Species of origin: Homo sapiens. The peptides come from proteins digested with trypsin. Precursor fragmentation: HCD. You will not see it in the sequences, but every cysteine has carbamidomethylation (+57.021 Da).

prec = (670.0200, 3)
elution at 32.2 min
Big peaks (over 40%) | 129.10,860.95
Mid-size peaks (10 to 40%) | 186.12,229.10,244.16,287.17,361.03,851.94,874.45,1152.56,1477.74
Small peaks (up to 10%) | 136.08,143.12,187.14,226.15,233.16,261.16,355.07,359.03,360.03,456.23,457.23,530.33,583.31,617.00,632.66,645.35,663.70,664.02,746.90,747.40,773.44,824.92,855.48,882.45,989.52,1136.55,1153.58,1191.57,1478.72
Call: TGKPMINLYTDKDTGKPK at M+1 90%
Elemental formula: C88H147N23O28S; Calculated mass: 2006.0507 Da; Share of listed intensity explained: 72%; Protein match: TATA-binding protein-associated factor 2N (TAF15, Q92804); Residues: 266-283; Protein's organism: Homo sapiens; Order taken from the database: T1-G2, P4-M5, I6-L8, T10-D11, T14-K16, P17-K18
Labelled peaks: 129.10 (y1-H2O); 136.08 (Y immonium); 186.12 (int. GK); 226.15 (y2-H2O); 229.10 (int. PM); 244.16 (y2); 287.17 (b3); 456.23 (int. PMIN); 530.33 (y5); 617.00 (y16+++); 645.35 (y6); 664.02 (precursor-NH3+++); 746.90 (y13++); 747.40 (y13++ M+1); 773.44 (y7); 851.94 (y15-H2O++); 855.48 (b8); 860.95 (y15++); 882.45 (b16++); 989.52 (y9); 1477.74 (b13)